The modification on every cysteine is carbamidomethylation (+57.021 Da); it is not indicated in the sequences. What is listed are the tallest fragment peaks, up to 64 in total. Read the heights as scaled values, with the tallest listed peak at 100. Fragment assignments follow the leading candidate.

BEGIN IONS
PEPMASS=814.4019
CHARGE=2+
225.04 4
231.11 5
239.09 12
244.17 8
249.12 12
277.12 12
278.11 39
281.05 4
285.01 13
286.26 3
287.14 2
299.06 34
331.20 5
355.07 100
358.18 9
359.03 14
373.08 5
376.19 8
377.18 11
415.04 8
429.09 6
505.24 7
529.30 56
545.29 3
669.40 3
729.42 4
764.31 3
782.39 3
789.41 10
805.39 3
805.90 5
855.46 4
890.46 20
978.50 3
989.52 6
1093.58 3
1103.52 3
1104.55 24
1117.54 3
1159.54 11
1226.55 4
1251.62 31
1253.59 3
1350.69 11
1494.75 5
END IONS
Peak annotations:
- y7, 789.41
- y8 +T, 890.46
- y9 +V, 989.52
- y10 +D, 1104.55
- y11 +F, 1251.62
- y12 +V, 1350.69
- b2 +YN, 278.11
- b3 +V, 377.18
- p-H2O++, 805.39
Leading candidate: YNVFDVTSQLQEGK (90%)
Modified residues: none | Elemental formula: C72H110N18O25 | Calculated monoisotopic mass: 1626.7890 Da | Precursor mass error: +0.2 ppm | Intensity explained: 29% | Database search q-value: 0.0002 | Species: Flavobacterium johnsoniae | Measured neutral mass: 1626.789 Da

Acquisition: The sample analysed here came from Flavobacterium johnsoniae. Sample conditions: strain: CJ1827 (streptomycin-resistant derivative of ATCC 17061); material: cell lysate; medium: Casitone Yeast Extract (CYE); extract: anti-GFP co-immunoprecipitation after DSSO cross-linking. Proteolytic enzyme: trypsin. Mass spectrometer: Q Exactive Plus. Where isotope peaks gave a fragment's charge, it was converted to its singly charged m/z.